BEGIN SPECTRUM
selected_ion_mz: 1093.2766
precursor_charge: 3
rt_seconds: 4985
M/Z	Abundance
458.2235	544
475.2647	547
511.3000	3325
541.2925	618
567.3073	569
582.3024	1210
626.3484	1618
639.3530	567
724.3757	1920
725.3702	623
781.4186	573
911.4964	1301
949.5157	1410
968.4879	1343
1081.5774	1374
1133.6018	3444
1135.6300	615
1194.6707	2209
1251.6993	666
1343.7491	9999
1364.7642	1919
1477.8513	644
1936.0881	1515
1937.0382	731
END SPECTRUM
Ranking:
  (cam)-VRGPDAAPFLLGLLTNELPLPSPAAAGAPPAAR, 35%
Assigned peaks: {"458.2235": "internal-LTNE", "475.2647": "y11(2+)", "511.3000": "y5", "541.2925": "b10(2+)", "567.3073": "y13(2+)", "582.3024": "b5", "626.3484": "b12(2+)", "639.3530": "y7", "724.3757": "b7", "781.4186": "y9", "911.4964": "b17(2+)", "949.5157": "y11", "968.4879": "b9", "1081.5774": "b10", "1133.6018": "y13", "1194.6707": "b11", "1251.6993": "b12", "1343.7491": "y15", "1364.7642": "b13", "1477.8513": "b14"}

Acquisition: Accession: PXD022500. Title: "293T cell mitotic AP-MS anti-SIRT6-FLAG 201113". Sampled organism(s): Homo sapiens. Sample conditions: strain: HEK293T; material: cells; treatment: paclitaxel (mitotic arrest); time: mitosis; medium: DMEM with 10% fetal bovine serum; extract: anti-FLAG immunoprecipitation, in-gel digest. Enzymatic digestion was performed using trypsin. Mass spectrometer: Q Exactive HF. Fragmentation method: HCD.